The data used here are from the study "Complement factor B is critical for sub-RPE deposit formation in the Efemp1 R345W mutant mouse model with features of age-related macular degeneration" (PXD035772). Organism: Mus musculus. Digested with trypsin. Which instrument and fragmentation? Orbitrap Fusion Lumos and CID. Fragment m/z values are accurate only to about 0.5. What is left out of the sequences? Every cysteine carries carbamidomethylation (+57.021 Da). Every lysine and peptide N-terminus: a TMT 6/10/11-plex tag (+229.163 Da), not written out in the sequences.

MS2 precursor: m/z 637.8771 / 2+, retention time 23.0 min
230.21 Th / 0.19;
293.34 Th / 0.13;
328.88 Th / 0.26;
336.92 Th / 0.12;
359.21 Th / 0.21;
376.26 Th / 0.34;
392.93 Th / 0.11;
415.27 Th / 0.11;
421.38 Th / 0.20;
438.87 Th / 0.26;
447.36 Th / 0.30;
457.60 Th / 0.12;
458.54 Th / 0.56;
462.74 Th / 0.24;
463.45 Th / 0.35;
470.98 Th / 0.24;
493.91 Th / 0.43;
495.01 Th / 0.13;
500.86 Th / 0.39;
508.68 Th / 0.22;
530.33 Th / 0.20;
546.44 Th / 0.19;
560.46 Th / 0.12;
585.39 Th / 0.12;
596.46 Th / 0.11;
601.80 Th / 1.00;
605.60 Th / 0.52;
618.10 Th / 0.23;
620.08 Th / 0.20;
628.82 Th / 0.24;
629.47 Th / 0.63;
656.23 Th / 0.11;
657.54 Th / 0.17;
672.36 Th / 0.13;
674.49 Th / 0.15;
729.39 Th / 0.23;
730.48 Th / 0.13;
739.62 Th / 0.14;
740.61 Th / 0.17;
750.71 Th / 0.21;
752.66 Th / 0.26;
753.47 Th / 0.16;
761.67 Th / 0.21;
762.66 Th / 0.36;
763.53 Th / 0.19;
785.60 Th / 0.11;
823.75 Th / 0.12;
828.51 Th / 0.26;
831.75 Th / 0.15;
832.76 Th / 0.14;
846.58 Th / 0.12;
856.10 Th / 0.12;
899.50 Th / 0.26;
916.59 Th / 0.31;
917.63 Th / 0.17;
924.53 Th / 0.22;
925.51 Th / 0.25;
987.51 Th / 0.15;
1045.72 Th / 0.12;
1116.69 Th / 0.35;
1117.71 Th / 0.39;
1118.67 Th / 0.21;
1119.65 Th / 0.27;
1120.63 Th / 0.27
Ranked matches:
- ENQQVAK: 95%
PTMs: only the fixed ones
Explained intensity: 18%
Bond coverage: 5 of 6
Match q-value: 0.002
Neutral mass: 1273.740 Da
Order not shown by the fragments: N2-Q3
Fragment matches:
359.21 → b1
376.26 → y1
447.36 → y2
546.44 → y3
628.82 → p-H2O^2
674.49 → y4
729.39 → b4
730.48 → b4 M+1
828.51 → b5
899.50 → b6
916.59 → y6
917.63 → y6 M+1